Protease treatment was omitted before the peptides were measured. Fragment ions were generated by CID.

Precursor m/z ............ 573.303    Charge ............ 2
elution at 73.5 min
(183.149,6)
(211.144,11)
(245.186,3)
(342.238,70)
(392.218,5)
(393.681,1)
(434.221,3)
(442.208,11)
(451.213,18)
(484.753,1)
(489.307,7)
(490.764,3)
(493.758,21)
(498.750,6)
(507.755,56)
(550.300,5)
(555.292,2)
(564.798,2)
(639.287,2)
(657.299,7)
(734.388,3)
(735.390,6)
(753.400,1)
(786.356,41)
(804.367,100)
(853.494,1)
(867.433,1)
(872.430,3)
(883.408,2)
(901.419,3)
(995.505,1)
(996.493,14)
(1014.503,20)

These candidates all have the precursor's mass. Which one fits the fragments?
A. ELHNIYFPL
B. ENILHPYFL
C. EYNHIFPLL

C
Matched b and y fragment ions: 2 for A, 4 for B and 10 for C.

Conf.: 99%
Identified fragments: internal-PL-CO = 183.149, internal-PL = 211.144, y2 = 245.186, y3 = 342.238, b6-H2O++ = 393.681, b7-H2O++ = 442.208, b7++ = 451.213, y4 = 489.307, b8-H2O++ = 498.750, b8++ = 507.755, b5-H2O = 639.287, b5 = 657.299, b6-H2O = 786.356, b6 = 804.367, y7 = 853.494, b7-H2O = 883.408, b7 = 901.419, b8-H2O = 996.493, b8 = 1014.503